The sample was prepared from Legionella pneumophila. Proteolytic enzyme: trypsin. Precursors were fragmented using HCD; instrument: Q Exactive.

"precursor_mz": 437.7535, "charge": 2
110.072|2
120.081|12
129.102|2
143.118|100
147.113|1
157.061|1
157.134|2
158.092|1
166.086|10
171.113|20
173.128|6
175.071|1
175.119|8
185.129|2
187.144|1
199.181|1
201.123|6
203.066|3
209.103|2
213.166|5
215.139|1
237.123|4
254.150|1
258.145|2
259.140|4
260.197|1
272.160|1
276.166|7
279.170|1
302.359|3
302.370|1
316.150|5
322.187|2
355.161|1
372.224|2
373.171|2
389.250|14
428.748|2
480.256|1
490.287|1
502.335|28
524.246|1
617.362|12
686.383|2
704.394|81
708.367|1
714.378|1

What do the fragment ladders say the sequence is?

Converting the precursor at m/z 437.7535 (2+) to neutral mass gives 873.492 Da.

y ions: C-terminus first, starting mass water plus a proton (19.018):
y1 175.119: +156.101 = R
y2 276.166: +101.047 = T
y3 389.250: +113.084 = L/I
y4 502.335: +113.085 = L/I
y5 617.362: +115.027 = D
y6 704.394: +87.032 = S
MH+ minus the last y ion: 170.11 = maybe A + V, or G + L/I; order not shown

b ladder (N-terminus first), start = proton (1.007):
b2 171.113: +170.106 = maybe A + V, or G + L/I; order not shown
b3 258.145: +87.032 = S
b4 373.171: +115.026 = D

What the steps support is [gap 170.106]SDLLTR; they leave the rest open. L = Leu or Ile.

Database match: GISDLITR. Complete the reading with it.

- GI: calculated 170.106, observed 170.106
Calculated mass 873.492 Da; observed 873.492 Da.

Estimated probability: 99%
Peaks accounted for: 143.118 = a2; 158.092 = y1-NH3; 171.113 = b2; 173.128 = internal IS-CO; 175.071 = internal SD-CO; 175.119 = y1; 187.144 = internal IT-CO; 201.123 = internal IS; 203.066 = internal SD; 215.139 = internal IT; 258.145 = b3; 259.140 = y2-NH3; 276.166 = y2; 316.150 = internal ISD; 355.161 = b4-H2O; 372.224 = y3-NH3; 373.171 = b4; 389.250 = y3; 428.748 = parent-H2O²⁺; 502.335 = y4; 617.362 = y5; 686.383 = y6-H2O; 704.394 = y6